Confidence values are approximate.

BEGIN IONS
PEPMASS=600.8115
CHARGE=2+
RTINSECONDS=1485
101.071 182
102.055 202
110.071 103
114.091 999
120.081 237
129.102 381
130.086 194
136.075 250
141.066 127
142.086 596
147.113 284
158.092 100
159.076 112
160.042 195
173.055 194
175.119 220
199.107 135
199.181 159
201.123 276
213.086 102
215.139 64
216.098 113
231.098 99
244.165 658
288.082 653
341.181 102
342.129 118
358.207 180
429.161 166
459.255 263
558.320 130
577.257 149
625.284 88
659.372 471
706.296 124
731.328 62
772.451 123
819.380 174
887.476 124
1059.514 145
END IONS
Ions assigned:
y1 +K: 147.113
y2 +P: 244.165
y3 +N: 358.207
y4 +T: 459.255
y5 +V: 558.320
y6 +T: 659.372
y7 +L: 772.451
y8 +D: 887.476
b1 +(+42.01)-V: 142.086
b2 +G: 199.107
b4 +DD: 429.161
y1-H2O: 129.102
y1-NH3: 130.086
y3-NH3: 341.181
b6-H2O: 625.284
a1: 114.091
GD internal: 173.055
TV internal: 201.123
LT internal: 215.139
TN internal: 216.098
GDD internal: 288.082
Best match: (+42.01)-VGDDLTVTNPK
Confidence: 0.99
Close rivals: none found
Modified residues: acetylation on the N-terminus | Monoisotopic mass: 1199.6034 Da | Mass error: +4.2 ppm | Bonds covered: 10 of 10 | Neutral mass: 1199.608 Da | Order taken from the database: none

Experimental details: Sampled organism(s): Homo sapiens. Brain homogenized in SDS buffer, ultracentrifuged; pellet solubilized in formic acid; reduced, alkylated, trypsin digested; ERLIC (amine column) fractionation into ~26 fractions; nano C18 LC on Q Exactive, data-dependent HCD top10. Sample details: run type: fraction series; material: post-mortem brain tissue; clinical group: dementia; fraction: ERLIC fraction 15. Peptides were fragmented with HCD.